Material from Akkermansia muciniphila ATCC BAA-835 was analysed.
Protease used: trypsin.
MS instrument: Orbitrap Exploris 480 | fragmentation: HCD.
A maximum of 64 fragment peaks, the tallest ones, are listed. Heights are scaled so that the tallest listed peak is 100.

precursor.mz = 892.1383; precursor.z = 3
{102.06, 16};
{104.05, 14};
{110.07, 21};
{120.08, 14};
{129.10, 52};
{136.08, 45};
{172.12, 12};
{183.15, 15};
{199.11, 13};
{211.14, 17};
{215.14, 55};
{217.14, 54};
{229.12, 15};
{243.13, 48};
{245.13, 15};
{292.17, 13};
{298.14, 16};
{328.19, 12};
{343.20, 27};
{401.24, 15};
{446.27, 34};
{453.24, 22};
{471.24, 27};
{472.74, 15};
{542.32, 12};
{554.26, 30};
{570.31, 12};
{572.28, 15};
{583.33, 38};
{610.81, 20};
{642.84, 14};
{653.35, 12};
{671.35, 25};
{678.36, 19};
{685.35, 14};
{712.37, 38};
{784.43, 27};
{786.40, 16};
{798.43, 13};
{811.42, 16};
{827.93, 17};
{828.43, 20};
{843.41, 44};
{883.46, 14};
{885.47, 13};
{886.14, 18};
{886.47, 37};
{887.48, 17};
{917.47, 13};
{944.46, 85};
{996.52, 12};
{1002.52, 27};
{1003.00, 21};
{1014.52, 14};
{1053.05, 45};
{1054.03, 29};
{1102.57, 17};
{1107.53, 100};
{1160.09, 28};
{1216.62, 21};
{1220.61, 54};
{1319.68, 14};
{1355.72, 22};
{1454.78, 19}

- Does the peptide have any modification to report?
  No reportable modification.

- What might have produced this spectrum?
  ELLDVTLGKAEDAVLYTMEHGITR (0.90)

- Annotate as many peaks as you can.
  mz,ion
446.27,y4+
583.33,y5+
292.17,y5++
712.37,y6+
843.41,y7+
944.46,y8+
472.74,y8++
1107.53,y9+
554.26,y9++
1220.61,y10+
610.81,y10++
1319.68,y11+
917.47,y16++
1002.52,y18++
1053.05,y19++
1102.57,y20++
1160.09,y21++
1216.62,y22++
811.42,y22+++
243.13,b2+
471.24,b4+
570.31,b5+
784.43,b7+
642.84,b12++
1355.72,b13+
678.36,b13++
1454.78,b14+
453.24,b4-H2O+
653.35,b6-H2O+
102.06,a1+
215.14,a2+
542.32,a5+
886.14,prec-H2O+++
886.47,prec-NH3+++
229.12,int LD
328.19,int LDV
104.05,Imm-M
110.07,Imm-H
136.08,Imm-Y